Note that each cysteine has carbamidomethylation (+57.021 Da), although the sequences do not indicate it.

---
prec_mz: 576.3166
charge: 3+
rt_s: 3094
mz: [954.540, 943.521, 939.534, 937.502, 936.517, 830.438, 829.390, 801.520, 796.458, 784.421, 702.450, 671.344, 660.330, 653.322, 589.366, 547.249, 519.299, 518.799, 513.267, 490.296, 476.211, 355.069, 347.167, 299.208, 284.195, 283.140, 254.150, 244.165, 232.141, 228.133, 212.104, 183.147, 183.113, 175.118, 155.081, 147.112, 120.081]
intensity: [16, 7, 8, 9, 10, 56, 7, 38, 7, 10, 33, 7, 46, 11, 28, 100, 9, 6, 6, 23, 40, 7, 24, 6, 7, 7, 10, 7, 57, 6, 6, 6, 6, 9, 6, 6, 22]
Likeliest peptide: LSAPSTNLLGLLAEN[+0.9840]GR (99%)
Mods: deamidation on N15; Chemical formula: C74H127N21O26; Theoretical neutral mass: 1725.9261 Da; Share of listed intensity explained: 64%; Backbone bonds with an ion: 9 of 16; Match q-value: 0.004; Protein: Oligomycin sensitivity conferral protein (NEZAVI_LOCUS1067, A0A9P0H1H8); Location: 96-112
Assigned peaks: 175.12 = y1, 183.11 = b2-H2O, 228.13 = internal NL, 232.14 = y2, 244.17 = a3, 254.15 = b3-H2O, 284.20 = internal LLG, 347.17 = y3, 476.21 = y4, 513.27 = internal PSTNL, 547.25 = y5, 653.32 = b7-H2O, 660.33 = y6, 671.34 = b7, 784.42 = b8, 830.44 = y8, 936.52 = b10-H2O, 937.50 = b10-NH3, 943.52 = y9

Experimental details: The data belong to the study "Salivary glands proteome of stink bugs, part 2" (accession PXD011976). The sample is from Nezara viridula. The sample: material: salivary glands; sex and stage: mature female; extract: soluble protein extract, trypsin digest. Digestion enzyme: trypsin. The data come from Q Exactive Plus.